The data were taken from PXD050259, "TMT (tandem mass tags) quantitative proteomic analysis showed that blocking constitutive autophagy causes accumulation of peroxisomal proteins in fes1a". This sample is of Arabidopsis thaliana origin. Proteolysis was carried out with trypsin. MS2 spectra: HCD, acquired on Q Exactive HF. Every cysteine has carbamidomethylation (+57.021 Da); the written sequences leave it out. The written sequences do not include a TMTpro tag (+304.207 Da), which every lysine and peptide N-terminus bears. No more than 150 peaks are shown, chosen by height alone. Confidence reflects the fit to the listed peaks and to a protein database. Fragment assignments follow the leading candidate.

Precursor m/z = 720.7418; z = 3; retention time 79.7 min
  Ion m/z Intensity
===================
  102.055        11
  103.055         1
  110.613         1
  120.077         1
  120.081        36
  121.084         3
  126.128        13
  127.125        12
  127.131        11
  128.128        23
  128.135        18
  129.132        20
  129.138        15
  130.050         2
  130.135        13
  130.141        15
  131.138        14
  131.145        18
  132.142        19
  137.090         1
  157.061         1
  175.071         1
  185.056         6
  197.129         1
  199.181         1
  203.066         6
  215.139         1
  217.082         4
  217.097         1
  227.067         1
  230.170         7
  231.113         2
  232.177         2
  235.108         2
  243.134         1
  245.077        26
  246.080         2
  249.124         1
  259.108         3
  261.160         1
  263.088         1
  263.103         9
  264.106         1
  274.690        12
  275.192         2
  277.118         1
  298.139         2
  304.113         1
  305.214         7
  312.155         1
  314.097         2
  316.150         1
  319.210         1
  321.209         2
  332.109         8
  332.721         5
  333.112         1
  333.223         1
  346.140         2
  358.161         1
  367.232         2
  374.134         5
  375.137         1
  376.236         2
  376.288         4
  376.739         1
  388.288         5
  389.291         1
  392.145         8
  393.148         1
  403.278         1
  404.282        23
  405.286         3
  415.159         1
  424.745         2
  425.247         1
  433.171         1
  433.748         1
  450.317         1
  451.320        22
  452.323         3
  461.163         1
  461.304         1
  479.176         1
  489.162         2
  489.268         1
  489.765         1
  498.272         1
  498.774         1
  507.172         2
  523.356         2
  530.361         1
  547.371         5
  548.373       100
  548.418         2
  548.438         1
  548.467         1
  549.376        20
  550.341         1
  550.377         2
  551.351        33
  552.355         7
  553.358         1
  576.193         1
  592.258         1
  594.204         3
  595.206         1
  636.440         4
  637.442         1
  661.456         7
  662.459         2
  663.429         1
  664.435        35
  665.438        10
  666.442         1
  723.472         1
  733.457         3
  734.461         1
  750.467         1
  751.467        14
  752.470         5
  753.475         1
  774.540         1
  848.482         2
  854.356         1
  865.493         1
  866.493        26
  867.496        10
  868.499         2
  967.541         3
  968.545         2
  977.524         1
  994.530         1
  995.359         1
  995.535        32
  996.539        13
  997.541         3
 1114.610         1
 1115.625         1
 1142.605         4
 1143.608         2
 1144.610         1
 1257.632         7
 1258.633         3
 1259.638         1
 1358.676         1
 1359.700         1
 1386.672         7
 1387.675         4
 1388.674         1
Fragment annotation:
451.320,y1
548.373,y2
274.690,y2 2+
661.456,y3
774.540,y4
404.282,b1
551.351,b2
664.435,b3
751.467,b4
866.493,b5
995.535,b6
1142.605,b7
1257.632,b8
1386.672,b9
530.361,y2-H2O
733.457,b4-H2O
848.482,b5-H2O
977.524,b6-H2O
376.288,a1
523.356,a2
636.440,a3
723.472,a4
967.541,a6
1114.610,a7
1358.676,a9
175.071,int(SD-CO)
185.056,int(SD-H2O)
203.066,int(SD)
215.139,int(EL-CO)
217.082,int(DE-CO)
227.067,int(DE-H2O)
235.108,int(FD-CO)
243.134,int(EL)
245.077,int(DE)
249.124,int(EF-CO)
259.108,int(EF-H2O)
261.160,int(FI)
263.103,int(FD)
277.118,int(EF)
298.139,int(ISD-H2O)
314.097,int(SDE-H2O)
316.150,int(ISD)
332.109,int(SDE)
358.161,int(DEL)
374.134,int(DEF-H2O)
392.145,int(DEF)
479.176,int(SDEF)
507.172,int(DEFD)
102.055,immonium E
120.081,immonium F
305.214,cleaved tag
126.128,reporter
127.125,reporter
127.131,reporter
128.128,reporter
128.135,reporter
129.132,reporter
129.138,reporter
130.135,reporter
130.141,reporter
131.138,reporter
131.145,reporter
132.142,reporter
121.084,immonium F iso1
246.080,int(DE) iso1
264.106,int(FD) iso1
275.192,y2 2+ iso1
333.112,int(SDE) iso1
375.137,int(DEF-H2O) iso1
393.148,int(DEF) iso1
405.286,b1 iso1
452.323,y1 iso1
552.355,b2 iso1
553.358,b2 iso2
637.442,a3 iso1
662.459,y3 iso1
665.438,b3 iso1
666.442,b3 iso2
734.461,b4-H2O iso1
752.470,b4 iso1
753.475,b4 iso2
867.496,b5 iso1
868.499,b5 iso2
968.545,a6 iso1
996.539,b6 iso1
997.541,b6 iso2
1143.608,b7 iso1
1144.610,b7 iso2
1258.633,b8 iso1
1259.638,b8 iso2
1387.675,b9 iso1
1388.674,b9 iso2
Call: VFISDEFDELLPK, probability 0.99
Chemical formula: C89[13C]14H160N16[15N]4O29 | Intensity explained: 88% | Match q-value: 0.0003